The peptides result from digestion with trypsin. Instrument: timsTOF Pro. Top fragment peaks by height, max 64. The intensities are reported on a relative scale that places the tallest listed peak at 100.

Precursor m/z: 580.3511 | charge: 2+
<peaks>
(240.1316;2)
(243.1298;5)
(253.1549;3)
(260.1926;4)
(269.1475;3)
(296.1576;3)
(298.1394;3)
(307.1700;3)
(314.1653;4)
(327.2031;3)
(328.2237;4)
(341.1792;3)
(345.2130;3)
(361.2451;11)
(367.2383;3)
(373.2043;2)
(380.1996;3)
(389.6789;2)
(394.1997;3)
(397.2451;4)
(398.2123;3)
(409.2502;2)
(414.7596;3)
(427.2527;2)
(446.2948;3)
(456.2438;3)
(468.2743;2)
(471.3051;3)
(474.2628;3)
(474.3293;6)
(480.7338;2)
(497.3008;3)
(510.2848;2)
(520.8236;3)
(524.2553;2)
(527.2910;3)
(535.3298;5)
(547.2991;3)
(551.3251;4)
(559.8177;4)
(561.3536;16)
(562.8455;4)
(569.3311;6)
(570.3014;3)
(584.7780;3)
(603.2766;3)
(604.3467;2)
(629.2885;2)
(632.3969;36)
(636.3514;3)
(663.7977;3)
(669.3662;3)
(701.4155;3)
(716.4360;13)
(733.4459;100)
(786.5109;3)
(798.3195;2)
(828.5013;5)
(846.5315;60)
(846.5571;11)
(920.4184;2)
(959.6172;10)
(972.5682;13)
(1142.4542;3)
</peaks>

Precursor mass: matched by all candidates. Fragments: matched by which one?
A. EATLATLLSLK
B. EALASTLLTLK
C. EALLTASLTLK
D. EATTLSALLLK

C

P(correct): 0.99
Fragment assignments: 260.1926 y_2; 296.1576 b_3-H2O; 314.1653 b_3; 328.2237 int LLT; 361.2451 y_3; 409.2502 b_4-H2O; 414.7596 y_8-H2O(2+); 427.2527 b_4; 471.3051 y_9-H2O(2+); 474.3293 y_4; 510.2848 b_5-H2O; 561.3536 y_5; 632.3969 y_6; 733.4459 y_7; 846.5315 y_8; 959.6172 y_9